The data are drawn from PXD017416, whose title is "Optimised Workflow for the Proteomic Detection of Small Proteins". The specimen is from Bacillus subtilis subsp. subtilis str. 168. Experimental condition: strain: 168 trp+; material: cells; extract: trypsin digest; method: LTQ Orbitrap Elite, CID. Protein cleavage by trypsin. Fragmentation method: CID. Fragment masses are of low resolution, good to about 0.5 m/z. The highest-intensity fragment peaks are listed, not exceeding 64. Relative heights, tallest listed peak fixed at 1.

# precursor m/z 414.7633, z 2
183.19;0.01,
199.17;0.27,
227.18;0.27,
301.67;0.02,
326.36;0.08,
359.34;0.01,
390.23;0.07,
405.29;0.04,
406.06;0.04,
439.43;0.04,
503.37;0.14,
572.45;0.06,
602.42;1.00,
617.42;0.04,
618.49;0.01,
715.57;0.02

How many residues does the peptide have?
It contains 8 residues.

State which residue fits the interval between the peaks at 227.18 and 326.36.
A difference of 99.18 is observed; it matches valine (V), residue mass 99.07.

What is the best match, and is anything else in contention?
1. LIVLGGEK: 98%

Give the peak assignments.
390.23 = y4 | 503.37 = y5 | 602.42 = y6 | 715.57 = y7 | 227.18 = b2 | 326.36 = b3 | 439.43 = b4 | 199.17 = a2